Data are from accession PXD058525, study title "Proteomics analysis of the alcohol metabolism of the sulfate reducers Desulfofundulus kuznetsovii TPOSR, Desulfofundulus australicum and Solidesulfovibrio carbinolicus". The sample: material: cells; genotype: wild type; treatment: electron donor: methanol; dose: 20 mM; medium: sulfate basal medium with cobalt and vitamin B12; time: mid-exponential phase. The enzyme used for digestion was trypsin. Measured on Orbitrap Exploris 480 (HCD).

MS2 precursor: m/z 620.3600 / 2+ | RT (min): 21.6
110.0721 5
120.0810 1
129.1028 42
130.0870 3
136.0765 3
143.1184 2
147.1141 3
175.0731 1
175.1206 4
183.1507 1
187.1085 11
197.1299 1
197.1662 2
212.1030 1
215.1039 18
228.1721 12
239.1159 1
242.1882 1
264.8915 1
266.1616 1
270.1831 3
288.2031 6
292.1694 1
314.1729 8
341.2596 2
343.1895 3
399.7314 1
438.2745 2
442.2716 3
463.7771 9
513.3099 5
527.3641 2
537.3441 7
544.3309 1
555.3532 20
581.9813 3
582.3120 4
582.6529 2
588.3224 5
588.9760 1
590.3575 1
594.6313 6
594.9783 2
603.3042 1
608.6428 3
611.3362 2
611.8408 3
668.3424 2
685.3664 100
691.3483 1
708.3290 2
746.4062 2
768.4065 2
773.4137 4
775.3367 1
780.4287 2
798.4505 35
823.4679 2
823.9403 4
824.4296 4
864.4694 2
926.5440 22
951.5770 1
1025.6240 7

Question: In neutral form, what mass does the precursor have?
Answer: It comes to 1238.705 Da, via (m/z − 1.00728) × 2.

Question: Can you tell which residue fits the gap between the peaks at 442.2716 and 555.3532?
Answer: Peak-to-peak difference 113.0816; matches leucine or isoleucine (L/I), residue mass 113.0841.

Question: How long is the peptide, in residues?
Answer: The peptide is 11 residues long.

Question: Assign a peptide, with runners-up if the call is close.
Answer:
1. DVVKLPGNEIR - 99%

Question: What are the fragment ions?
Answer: 175.1206 -> y(1)+; 187.1085 -> a(2)+; 215.1039 -> b(2)+; 228.1721 -> VK internal; 242.1882 -> KL internal; 288.2031 -> y(2)+; 314.1729 -> b(3)+; 341.2596 -> VKL internal; 343.1895 -> y(6)++; 399.7314 -> y(7)++; 442.2716 -> b(4)+; 463.7771 -> y(8)++; 513.3099 -> y(9)++; 537.3441 -> b(5)-H2O+; 555.3532 -> b(5)+; 588.3224 -> y(5)+; 611.8408 -> p-NH3++; 668.3424 -> y(6)-NH3+; 685.3664 -> y(6)+; 780.4287 -> y(7)-H2O+; 798.4505 -> y(7)+; 823.4679 -> b(8)+; 926.5440 -> y(8)+; 1025.6240 -> y(9)+

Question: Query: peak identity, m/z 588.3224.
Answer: The ion observed at m/z 588.3224 is y(5)+. It represents the last 5 residues (GNEIR), charge 1+.

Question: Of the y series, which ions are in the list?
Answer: y1, y2, y5, y6, y7, y8 and y9.

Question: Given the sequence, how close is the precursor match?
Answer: By calculation the m/z is 620.3564, which means an error of +5.8 ppm.

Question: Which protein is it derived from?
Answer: FAD-binding oxidoreductase (C3Y92_05360, A0A4P6HLB4, Solidesulfovibrio carbinolicus), residues 306 to 316.